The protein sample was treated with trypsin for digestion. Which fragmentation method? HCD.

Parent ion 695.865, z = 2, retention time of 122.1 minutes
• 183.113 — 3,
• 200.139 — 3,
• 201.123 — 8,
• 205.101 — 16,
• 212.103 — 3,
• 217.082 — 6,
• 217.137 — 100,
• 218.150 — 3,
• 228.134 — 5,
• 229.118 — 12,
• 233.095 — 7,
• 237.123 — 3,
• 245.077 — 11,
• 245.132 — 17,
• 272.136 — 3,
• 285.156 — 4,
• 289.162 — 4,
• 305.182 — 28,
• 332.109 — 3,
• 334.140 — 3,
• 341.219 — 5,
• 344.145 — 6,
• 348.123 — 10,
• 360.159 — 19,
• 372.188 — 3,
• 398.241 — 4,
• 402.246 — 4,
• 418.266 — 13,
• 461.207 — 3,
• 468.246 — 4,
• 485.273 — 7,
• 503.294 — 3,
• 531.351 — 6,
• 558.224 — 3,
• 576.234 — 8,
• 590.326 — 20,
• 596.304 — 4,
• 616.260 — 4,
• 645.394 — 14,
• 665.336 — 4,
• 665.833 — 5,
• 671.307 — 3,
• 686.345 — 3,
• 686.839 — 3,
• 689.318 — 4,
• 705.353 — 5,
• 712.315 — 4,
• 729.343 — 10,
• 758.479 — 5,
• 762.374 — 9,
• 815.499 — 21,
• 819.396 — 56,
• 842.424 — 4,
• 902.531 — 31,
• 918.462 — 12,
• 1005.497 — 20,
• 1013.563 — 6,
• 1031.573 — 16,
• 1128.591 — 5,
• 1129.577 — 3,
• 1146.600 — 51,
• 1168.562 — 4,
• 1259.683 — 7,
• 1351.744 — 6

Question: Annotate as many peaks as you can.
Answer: 218.150: y2 +AK, 305.182: y3 +S, 418.266: y4 +I, 531.351: y5 +L, 645.394: y6 +N, 758.479: y7 +L, 815.499: y8 +G, 902.531: y9 +S, 1031.573: y10 +E, 1146.600: y11 +D, 1259.683: y12 +L, 245.132: b2 +ML, 360.159: b3 +D, 576.234: b5 +ES, 200.139: y2-H2O, 201.123: y2-NH3, 1013.563: y10-H2O, 1128.591: y11-H2O, 1129.577: y11-NH3, 558.224: b5-H2O, 217.137: a2, 217.082: int ES, 228.134: int LN, 229.118: int LD, 245.077: int DE, 285.156: int GLN, 332.109: int DES, 341.219: int LNL, 372.188: int SGLN, 398.241: int GLNL

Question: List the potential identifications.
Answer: MLDESGLNLISAK
ID confidence: near certain, 99%

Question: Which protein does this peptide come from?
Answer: Succinate--CoA ligase [ADP-forming] subunit beta (sucC, Q8KFE7), residues 364 to 376.